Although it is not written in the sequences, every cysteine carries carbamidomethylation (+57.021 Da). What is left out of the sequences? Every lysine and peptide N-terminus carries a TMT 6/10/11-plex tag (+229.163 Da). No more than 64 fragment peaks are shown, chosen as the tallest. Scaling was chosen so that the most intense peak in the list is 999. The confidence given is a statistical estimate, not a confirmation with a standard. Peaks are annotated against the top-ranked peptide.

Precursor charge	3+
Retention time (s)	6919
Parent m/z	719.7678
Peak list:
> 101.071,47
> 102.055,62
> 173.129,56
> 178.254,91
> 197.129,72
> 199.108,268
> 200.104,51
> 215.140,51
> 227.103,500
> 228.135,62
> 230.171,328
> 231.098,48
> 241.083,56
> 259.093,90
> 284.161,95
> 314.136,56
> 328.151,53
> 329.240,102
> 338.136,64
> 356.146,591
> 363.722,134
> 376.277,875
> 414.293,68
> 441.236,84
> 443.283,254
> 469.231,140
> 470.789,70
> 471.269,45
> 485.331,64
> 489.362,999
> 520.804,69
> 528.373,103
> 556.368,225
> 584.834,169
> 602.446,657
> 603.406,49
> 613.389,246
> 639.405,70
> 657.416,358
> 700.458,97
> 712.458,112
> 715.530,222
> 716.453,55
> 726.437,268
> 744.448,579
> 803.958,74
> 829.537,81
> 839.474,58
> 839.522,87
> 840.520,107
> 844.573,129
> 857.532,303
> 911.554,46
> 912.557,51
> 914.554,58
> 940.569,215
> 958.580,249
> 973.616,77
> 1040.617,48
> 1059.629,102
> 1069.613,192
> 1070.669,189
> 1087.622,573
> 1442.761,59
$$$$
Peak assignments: y1+ 376.277; y2+ 489.362; y3+ 602.446; y4+ 715.530; y5+ 844.573; y6+ 973.616; y7+ 1070.669; b1+ 329.240; b2+ 443.283; b3+ 556.368; b4+ 657.416; b5+ 744.448; b6+ 857.532; b7+ 958.580; b8+ 1087.622; b11+ 1442.761; b4-H2O+ 639.405; b5-H2O+ 726.437; b6-H2O+ 839.522; b7-H2O+ 940.569; b8-H2O+ 1069.613; a3+ 528.373; a5+ 716.453; a6+ 829.537; a8+ 1059.629; int. LT-H2O 197.129; int. EP-CO 199.108; int. LT 215.140; int. EP 227.103; int. NL 228.135; int. TE 231.098; int. EE-H2O 241.083; int. EE 259.093; int. TEP 328.151; int. EPE-H2O 338.136; int. EPE 356.146; int. ITEP 441.236; int. PEEI 469.231; immonium E 102.055; intact tag 230.171
Assignment: VNLTSITEPEEIILK (very high)
Mods: only the fixed ones
Precursor error: +4.9 ppm
Share of listed intensity explained: 83%
Source protein: Ribosomal RNA small subunit methyltransferase G (rsmG, Q24MA0)
Residues: 43-57
Organism: Desulfitobacterium hafniense
Precursor neutral mass: 2156.282 Da
Residues the ladder does not order: none

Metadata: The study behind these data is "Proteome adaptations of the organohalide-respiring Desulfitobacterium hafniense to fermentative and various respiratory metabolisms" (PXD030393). Species: Desulfitobacterium hafniense DCB-2. Sample details: strain: DCB-2; material: cells; extract: OFF-Gel peptide fraction; fraction: 02. Proteins were subjected to digestion with trypsin. The instrument was Orbitrap Fusion Lumos, and the fragmentation method was HCD.